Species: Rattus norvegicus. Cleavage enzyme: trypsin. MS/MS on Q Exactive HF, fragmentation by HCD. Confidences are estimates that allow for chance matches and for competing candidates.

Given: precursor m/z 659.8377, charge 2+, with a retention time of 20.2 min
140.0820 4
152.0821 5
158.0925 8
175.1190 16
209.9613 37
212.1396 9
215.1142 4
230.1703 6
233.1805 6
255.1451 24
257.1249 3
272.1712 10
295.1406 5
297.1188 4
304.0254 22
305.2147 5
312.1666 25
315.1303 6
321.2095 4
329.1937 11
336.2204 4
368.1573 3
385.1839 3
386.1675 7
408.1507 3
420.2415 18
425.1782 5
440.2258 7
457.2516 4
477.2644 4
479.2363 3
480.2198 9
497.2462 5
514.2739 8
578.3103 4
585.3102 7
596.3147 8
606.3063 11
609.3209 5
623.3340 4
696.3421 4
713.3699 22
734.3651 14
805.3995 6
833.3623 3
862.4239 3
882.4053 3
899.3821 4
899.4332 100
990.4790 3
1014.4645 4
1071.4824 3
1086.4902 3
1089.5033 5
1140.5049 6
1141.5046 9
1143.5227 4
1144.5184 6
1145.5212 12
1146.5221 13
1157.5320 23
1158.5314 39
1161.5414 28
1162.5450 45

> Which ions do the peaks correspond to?
y1 (175.1190) | y2 (272.1712) | y3 (329.1937) | y4 (457.2516) | y5 (514.2739) | y6 (585.3102) | y7 (713.3699) | y9 (899.4332) | b1 (420.2415) | b2 (477.2644) | b3 (606.3063) | b4 (734.3651) | b5 (805.3995) | b6 (862.4239) | b7 (990.4790) | y1-NH3 (158.0925) | y2-NH3 (255.1451) | y3-NH3 (312.1666) | y4-NH3 (440.2258) | y5-NH3 (497.2462) | y7-NH3 (696.3421) | y9-NH3 (882.4053) | a3 (578.3103) | int. QAG (257.1249) | int. GEQ-H2O (297.1188) | int. GEQ (315.1303) | int. QAGQ (385.1839) | int. GEQA (386.1675) | cleaved tag (305.2147)

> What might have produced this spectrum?
(tmtpro)-DGEQAGQGPR (almost certain)

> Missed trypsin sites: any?
No site was missed.